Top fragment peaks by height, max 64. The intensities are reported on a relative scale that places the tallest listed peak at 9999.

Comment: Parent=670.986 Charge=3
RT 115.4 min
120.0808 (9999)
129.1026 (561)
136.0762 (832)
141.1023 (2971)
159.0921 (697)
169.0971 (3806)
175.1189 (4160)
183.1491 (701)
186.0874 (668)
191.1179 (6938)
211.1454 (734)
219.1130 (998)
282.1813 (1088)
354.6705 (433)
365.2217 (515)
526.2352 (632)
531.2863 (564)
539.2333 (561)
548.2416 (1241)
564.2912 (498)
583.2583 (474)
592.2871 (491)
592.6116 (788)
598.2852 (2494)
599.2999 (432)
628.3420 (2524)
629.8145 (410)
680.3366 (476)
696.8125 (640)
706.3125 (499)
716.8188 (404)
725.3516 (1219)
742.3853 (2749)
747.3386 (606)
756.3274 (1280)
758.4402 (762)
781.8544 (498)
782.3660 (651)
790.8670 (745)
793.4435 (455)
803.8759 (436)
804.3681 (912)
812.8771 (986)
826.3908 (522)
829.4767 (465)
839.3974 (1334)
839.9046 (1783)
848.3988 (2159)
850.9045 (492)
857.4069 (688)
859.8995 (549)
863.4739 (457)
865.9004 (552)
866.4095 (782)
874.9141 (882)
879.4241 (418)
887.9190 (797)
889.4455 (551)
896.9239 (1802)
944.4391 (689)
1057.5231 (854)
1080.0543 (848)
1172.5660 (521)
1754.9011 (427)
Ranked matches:
1. AFPALTSLDLSDNPGLGER + a calcium ion in place of two protons (+37.947 Da) (site open) [fairly high]
Taxon: Homo sapiens
Precursor neutral mass: 2009.936 Da
Interpreted peaks: y1+ = 175.1189 | y5+ = 531.2863 | y6+ = 628.3420 | y7+ = 742.3853 | y8+ = 857.4069 | y9+ = 944.4391 | y10+ = 1057.5231 | y14++ = 756.3274 | y15++ = 812.8771 | y16++ = 848.3988 | y17++ = 896.9239 | y17+++ = 598.2852 | b2+ = 219.1130 | y7-NH3+ = 725.3516 | y8-H2O+ = 839.3974 | y13-H2O++ = 696.8125 | y14-H2O++ = 747.3386 | y15-H2O++ = 803.8759 | y15-NH3++ = 804.3681 | y17-H2O++ = 887.9190 | a2+ = 191.1179 | int. PA-CO = 141.1023 | int. PA = 169.0971 | int. PAL = 282.1813 | imm(F) = 120.0808

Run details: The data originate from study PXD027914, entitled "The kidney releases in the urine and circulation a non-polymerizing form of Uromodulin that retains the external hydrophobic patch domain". Biological source: Homo sapiens. Conditions of this sample: material: urine; method: Orbitrap Exploris 480, FAIMS 3 compensation voltages, 180 min gradient. Digestion was done with trypsin. Fragmentation method: HCD.